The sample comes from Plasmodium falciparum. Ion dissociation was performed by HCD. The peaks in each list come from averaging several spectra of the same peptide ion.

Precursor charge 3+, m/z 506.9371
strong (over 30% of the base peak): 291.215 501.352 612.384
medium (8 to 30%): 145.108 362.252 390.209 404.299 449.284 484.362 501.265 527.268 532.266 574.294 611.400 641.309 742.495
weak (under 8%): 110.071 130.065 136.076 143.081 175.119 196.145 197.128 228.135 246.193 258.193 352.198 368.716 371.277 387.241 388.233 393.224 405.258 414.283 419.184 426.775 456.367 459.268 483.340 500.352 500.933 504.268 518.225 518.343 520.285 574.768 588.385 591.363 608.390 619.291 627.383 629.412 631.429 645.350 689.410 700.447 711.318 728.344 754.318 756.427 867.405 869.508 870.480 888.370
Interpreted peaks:
110.071,imm. H
145.108,cleaved tag
175.119,y1
258.193,b1
371.277,b2
390.209,y3
456.367,a3
484.362,b3
500.933,p-18^3
501.265,p-17^3
518.225,y8^2
527.268,y4
574.768,y9^2
631.429,b4
641.309,y5
711.318,y6-17
728.344,y6
888.370,y7
Possible sequences:
- (+144.10)-LILFC(+57.02)SNHSQR: confident, 99%
Modified residues: an iTRAQ 4-plex tag on the N-terminus and carbamidomethylation on C5
Elemental formula: C63[13C]3H107N20[15N]O18S
Calculated mass: 1517.7895 Da
Intensity explained: 24%
Bonds covered: 9 of 10
Residues the ladder does not order: S9-Q10